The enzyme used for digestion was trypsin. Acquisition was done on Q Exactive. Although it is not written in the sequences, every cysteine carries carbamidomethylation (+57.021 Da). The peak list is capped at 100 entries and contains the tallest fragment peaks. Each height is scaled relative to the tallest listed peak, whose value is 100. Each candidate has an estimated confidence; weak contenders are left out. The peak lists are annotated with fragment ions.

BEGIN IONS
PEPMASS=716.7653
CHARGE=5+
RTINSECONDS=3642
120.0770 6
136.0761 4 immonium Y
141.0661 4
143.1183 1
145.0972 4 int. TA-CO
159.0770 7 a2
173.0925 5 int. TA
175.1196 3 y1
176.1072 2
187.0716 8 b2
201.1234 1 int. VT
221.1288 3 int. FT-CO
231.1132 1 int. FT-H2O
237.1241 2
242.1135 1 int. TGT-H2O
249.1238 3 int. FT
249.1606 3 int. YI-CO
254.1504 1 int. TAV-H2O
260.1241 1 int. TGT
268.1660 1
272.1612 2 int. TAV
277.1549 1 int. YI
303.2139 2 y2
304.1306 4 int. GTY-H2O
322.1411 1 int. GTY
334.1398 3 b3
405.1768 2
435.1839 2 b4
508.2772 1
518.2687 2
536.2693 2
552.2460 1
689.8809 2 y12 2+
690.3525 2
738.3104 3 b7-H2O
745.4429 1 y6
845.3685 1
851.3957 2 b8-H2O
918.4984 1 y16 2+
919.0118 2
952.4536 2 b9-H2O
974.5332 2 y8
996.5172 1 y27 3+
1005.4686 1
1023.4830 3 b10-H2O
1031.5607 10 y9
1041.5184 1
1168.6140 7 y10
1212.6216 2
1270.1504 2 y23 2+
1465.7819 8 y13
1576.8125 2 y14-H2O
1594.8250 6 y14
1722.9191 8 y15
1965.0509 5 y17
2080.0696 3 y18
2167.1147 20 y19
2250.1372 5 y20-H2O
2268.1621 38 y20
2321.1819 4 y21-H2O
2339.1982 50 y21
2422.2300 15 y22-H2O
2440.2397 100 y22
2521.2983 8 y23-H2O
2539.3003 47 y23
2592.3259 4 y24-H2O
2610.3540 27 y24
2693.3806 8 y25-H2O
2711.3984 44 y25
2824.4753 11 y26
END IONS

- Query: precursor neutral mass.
  Take the m/z, subtract 1.00728, multiply what remains by 5, and you get 3578.790 Da.

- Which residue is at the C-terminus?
  R, that is, arginine.

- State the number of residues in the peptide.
  33 residues in total.

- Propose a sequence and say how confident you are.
  GEFTGTYITAVTATSN[Deamidated]EIKESPLHGTQNTINKR
Conf.: 95%
Close rivals: none found

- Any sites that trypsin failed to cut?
  2 missed, following K19 and K32.

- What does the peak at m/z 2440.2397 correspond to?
  The ion at m/z 2440.2397 is y22, corresponding to the last 22 residues (TATSNEIKESPLHGTQNTINKR), charge 1+.

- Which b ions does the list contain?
  b2, b3 and b4.